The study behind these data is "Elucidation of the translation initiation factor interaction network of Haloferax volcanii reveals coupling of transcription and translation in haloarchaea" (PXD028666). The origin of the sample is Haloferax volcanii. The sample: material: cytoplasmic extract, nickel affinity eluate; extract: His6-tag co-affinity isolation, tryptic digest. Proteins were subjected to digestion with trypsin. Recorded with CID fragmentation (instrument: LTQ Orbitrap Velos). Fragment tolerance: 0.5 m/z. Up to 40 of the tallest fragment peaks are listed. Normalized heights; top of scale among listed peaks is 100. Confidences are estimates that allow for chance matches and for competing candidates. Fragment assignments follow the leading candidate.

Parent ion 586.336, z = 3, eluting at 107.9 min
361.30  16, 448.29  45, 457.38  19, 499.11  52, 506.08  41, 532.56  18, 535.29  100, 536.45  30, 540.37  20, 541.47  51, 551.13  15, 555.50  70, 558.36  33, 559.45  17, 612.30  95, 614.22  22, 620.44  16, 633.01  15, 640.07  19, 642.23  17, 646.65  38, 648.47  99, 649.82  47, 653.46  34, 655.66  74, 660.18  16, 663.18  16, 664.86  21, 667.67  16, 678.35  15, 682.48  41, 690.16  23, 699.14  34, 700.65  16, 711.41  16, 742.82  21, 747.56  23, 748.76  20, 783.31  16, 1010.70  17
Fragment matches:
- 361.30: y3
- 448.29: y4
- 506.08: b9(2+)
- 535.29: y5
- 536.45: y5+i
- 555.50: b10(2+)
- 612.30: b11(2+)
- 648.47: y6
- 653.46: b6
- 655.66: b12(2+)
- 690.16: b13-H2O(2+)
- 699.14: b13(2+)
- 742.82: b14(2+)
- 747.56: y7
- 1010.70: b9
Candidate sequences:
1) VNRLAVIDEVLSSSVR - good
PTMs: none
Chemical formula: C75H133N23O25
Theoretical neutral mass: 1755.9843 Da
Matched intensity: 55%
Bond coverage: 7 of 15
Observed mass: 1755.986 Da
Order taken from the database: V1-V6, I7-E9, V15-R16